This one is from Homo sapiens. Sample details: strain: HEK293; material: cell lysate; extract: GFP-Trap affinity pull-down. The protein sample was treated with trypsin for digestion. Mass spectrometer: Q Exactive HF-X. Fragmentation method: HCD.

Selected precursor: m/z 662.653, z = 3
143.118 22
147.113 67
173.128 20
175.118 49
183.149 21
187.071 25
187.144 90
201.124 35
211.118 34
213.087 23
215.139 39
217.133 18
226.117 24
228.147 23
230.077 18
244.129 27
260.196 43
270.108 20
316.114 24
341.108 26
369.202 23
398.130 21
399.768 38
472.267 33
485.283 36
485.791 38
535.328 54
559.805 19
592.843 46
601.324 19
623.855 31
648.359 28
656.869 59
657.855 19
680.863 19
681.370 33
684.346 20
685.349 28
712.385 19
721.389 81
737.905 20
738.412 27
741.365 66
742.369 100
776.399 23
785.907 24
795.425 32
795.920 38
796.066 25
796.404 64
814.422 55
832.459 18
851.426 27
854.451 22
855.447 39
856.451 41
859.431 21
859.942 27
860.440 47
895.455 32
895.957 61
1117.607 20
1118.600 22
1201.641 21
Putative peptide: EGGDGEEQDVGDAGRLLLR
Confidence in the match: 0.99
Monoisotopic mass: 1984.9450 Da | Matched intensity: 28% | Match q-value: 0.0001 | Species: Homo sapiens | Neutral mass: 1984.937 Da | Residues whose order the peaks leave open: E1-G2, G3-D4, G11-D12, A13-L18
Fragment ions: y1 at 175.118 | b2 at 187.071 | internal GGD at 230.077 | internal GEE at 316.114 | b4-H2O at 341.108 | b5-H2O at 398.130 | y7^2 at 399.768 | y9^2 at 485.791 | y10^2 at 535.328 | y11^2 at 592.843 | y12-NH3^2 at 648.359 | y12^2 at 656.869 | y13-H2O^2 at 712.385 | y13^2 at 721.389 | y14^2 at 785.907 | y15^2 at 814.422
Another precursor seems to contribute: ARPFPDGLAEDIDKGEVSARQELK, charge 4, m/z 661.09; its peaks: y1 at 147.113 | b2 at 228.147 | y2 at 260.196 | b4 at 472.267 | b6 at 684.346 | b7 at 741.365 | b8 at 854.451